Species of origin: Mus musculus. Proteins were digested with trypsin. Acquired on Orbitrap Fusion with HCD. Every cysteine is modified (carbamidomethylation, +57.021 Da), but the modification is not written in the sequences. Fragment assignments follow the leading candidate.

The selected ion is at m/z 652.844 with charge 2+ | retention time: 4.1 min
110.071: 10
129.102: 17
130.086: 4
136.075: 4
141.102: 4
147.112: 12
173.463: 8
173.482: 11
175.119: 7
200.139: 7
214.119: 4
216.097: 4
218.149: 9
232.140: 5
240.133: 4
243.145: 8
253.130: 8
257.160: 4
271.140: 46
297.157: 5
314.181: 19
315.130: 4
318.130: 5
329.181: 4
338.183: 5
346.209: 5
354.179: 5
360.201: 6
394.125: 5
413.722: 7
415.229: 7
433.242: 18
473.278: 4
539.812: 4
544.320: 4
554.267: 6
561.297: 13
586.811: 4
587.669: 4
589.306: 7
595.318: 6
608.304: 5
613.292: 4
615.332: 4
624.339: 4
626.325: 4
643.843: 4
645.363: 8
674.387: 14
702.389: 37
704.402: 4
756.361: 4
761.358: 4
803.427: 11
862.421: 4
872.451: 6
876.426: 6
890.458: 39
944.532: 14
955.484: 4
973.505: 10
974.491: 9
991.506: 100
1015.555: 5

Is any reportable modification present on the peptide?
Yes, this peptide carries a diglycine remnant of ubiquitin on K2.

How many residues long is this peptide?
Residues: 11.

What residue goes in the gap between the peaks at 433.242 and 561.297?
Peak-to-peak difference 128.055; matches glutamine (Q), residue mass 128.059.

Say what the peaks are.
mz,ion
147.112,y1
218.149,y2
346.209,y3
433.242,y4
561.297,y5
674.387,y6
803.427,y7
890.458,y8
991.506,y9
314.181,b2
415.229,b3
872.451,b7
129.102,y1-H2O
130.086,y1-NH3
200.139,y2-H2O
329.181,y3-NH3
973.505,y9-H2O
974.491,y9-NH3
297.157,b2-NH3
613.292,b5-H2O
643.843,p-H2O^2
216.097,internal-QS
318.130,internal-TSE

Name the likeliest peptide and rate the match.
AK[GG]TSEIQSQAK, 0.99

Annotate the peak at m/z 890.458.
The ion y8 accounts for m/z 890.458: the last 8 residues (SEIQSQAK), charge 1+.

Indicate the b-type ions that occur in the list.
b2, b3 and b7.

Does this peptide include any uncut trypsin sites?
It has none.